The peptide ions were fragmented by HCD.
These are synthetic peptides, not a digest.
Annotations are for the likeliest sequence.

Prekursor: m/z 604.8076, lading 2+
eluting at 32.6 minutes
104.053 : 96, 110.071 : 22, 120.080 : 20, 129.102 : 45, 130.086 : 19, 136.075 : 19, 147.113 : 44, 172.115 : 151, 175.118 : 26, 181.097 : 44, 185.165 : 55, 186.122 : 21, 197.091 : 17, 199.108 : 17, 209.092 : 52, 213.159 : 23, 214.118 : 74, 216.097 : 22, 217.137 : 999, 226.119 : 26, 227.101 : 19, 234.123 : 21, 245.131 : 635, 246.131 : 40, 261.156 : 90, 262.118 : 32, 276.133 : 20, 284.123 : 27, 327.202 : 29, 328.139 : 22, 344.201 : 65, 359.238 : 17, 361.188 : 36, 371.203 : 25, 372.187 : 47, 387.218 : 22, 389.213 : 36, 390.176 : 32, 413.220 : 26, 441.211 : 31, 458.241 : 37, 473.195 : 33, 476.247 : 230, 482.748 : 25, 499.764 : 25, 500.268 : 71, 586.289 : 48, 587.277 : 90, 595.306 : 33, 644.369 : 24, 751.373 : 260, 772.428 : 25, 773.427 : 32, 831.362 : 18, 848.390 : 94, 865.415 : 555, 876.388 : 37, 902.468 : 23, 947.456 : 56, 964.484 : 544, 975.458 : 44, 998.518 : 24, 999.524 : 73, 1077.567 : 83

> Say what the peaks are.
147.113 = y1; 261.156 = y2; 389.213 = y3; 476.247 = y4; 751.373 = y6; 865.415 = y7; 964.484 = y8; 482.748 = y8^2; 1077.567 = y9; 245.131 = b2; 344.201 = b3; 458.241 = b4; 129.102 = y1-18; 130.086 = y1-17; 371.203 = y3-18; 372.187 = y3-17; 586.289 = y5-18; 587.277 = y5-17; 848.390 = y7-17; 947.456 = y8-17; 441.211 = b4-17; 217.137 = a2; 185.165 = internal LV-28; 186.122 = internal VN-28; 213.159 = internal LV; 214.118 = internal VN; 216.097 = internal QS; 234.123 = internal NF-28; 262.118 = internal NF; 276.133 = internal FQ; 327.202 = internal LVN; 361.188 = internal VNF; 390.176 = internal NFQ; 104.053 = Imm-M; 120.080 = Imm-F

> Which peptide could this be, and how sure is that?
MLVNFQSQNK
Estimated confidence: 0.99
Next best: none close

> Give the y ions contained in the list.
y1, y2, y3, y4, y6, y7, y8 and y9.